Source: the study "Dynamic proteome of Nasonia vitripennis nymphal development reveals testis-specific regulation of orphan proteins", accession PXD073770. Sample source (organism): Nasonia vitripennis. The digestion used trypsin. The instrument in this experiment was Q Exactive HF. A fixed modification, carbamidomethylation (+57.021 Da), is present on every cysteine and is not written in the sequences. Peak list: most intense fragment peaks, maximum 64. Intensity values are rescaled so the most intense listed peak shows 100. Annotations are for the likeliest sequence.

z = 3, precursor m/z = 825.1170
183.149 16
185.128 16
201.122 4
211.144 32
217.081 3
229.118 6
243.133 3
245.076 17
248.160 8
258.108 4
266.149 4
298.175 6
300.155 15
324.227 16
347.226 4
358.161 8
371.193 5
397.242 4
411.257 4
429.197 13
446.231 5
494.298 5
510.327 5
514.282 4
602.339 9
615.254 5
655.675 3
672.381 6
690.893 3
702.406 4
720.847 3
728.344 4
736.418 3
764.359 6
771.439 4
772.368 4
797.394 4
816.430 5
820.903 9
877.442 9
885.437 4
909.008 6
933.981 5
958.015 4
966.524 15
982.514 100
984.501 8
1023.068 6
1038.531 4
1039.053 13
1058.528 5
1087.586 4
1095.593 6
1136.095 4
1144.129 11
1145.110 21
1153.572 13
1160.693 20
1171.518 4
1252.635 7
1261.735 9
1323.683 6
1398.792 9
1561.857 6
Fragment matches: 1145.110 -> y20++, 1160.693 -> y10, 185.128 -> b2, 300.155 -> b3, 966.524 -> y17++, 429.197 -> b4, 1261.735 -> y11, 1398.792 -> y12, 248.160 -> y2, 358.161 -> int LDE, 1561.857 -> y13, 909.008 -> y16++, 1023.068 -> y18++, 933.981 -> b17++, 371.193 -> int IDAA, 494.298 -> y4, 347.226 -> y3, 958.015 -> y17-NH3++, 728.344 -> b7, 1087.586 -> y19++, 1136.095 -> y20-H2O++, 258.108 -> int DAA, 690.893 -> y12-H2O++, 736.418 -> y6
Sequence: ALDEIDAAIYHTPTLIELFVTK
Assignment confidence: high
Formula: C115H181N25O35
Precursor error: +5.6 ppm
Share of listed intensity explained: 34%
Backbone bonds with an ion: 15 of 21
Source protein: N-alpha-acetyltransferase 15, NatA auxiliary subunit (A0A7M7Q6R8)
Species: Nasonia vitripennis
Precursor neutral mass: 2472.329 Da